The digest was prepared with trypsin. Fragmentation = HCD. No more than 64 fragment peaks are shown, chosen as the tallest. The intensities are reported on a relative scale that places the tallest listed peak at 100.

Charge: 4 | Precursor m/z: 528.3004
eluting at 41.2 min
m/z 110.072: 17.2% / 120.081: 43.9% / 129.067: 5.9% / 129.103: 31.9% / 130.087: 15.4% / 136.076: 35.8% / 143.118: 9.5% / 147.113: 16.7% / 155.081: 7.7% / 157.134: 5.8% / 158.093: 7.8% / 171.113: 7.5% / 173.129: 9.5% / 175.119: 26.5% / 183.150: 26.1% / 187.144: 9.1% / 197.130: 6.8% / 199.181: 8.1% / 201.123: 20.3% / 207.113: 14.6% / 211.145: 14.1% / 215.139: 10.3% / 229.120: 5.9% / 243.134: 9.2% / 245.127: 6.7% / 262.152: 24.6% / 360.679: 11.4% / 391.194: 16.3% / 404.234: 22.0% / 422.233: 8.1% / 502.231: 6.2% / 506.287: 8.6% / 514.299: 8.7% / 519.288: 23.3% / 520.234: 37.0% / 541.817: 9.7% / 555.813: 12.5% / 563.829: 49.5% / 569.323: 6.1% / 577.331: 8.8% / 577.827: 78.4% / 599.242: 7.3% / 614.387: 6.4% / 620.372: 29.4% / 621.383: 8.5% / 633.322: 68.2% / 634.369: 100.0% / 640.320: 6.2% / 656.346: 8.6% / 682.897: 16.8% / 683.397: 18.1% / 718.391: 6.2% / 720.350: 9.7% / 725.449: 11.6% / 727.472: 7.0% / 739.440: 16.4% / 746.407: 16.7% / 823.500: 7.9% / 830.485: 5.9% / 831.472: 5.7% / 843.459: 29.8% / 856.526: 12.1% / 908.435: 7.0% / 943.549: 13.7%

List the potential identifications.
1. GRKPRPDFTVLPIIEESR, probability 99%

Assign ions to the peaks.
120.08 -> F immonium, 158.09 -> y1-NH3, 173.13 -> TV-CO internal, 175.12 -> y1, 183.15 -> LP-CO internal, 201.12 -> TV internal, 211.15 -> LP internal, 215.14 -> IE-CO internal, 243.13 -> IE internal, 245.13 -> y2-NH3, 262.15 -> y2, 391.19 -> y3, 404.23 -> b7²⁺, 422.23 -> y7²⁺, 502.23 -> y4-H2O, 519.29 -> b9-H2O²⁺, 520.23 -> y4, 577.83 -> b10²⁺, 633.32 -> y5, 634.37 -> b11²⁺, 682.90 -> b12²⁺, 683.40 -> b12²⁺+i, 739.44 -> b13²⁺, 746.41 -> y6, 843.46 -> y7

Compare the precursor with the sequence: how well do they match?
Computed m/z 528.2996, giving +1.4 ppm error.

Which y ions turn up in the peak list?
y1, y2, y3, y4, y5, y6 and y7.

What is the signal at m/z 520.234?
m/z 520.234 = y4; the last 4 residues (EESR), charge 1+.

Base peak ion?
m/z 634.369 is assigned as b11²⁺, that is, the first 11 residues (GRKPRPDFTVL), charge 2+.